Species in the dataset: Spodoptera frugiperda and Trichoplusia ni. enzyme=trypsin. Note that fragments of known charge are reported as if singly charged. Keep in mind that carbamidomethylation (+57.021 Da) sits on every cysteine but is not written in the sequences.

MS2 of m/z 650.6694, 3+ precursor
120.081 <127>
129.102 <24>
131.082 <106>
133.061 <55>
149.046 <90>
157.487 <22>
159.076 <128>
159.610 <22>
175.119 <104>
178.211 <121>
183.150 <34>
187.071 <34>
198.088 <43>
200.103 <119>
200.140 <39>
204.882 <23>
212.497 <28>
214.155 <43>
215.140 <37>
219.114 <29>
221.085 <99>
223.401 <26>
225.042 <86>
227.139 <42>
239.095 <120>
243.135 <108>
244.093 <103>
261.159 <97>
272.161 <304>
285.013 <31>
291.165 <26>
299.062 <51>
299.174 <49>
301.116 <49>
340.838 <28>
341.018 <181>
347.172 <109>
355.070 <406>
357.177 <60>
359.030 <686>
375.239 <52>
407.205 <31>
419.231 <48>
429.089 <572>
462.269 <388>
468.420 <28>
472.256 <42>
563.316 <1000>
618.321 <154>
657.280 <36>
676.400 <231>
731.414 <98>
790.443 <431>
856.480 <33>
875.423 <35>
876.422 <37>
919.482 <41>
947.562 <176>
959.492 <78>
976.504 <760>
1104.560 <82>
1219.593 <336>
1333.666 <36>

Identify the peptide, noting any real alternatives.
1) SALFAEINQGENITSSLR | 0.98

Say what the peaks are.
120.081 imm(F)
131.082 a2
159.076 b2
175.119 y1
187.071 internal GE
215.140 internal IT
219.114 internal FA
243.135 internal EI
244.093 internal EN
261.159 internal LF
272.161 b3
301.116 internal GEN
357.177 internal EIN
375.239 y3
419.231 b4
462.269 y4
472.256 b5-H2O
563.316 y5
676.400 y6
790.443 y7
919.482 y8
976.504 y9
1104.560 y10

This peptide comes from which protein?
Adenylyl cyclase-associated protein (LOC118271515, A0A9R0D7G0, Spodoptera frugiperda), residues 538 to 555.

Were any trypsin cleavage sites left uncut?
None.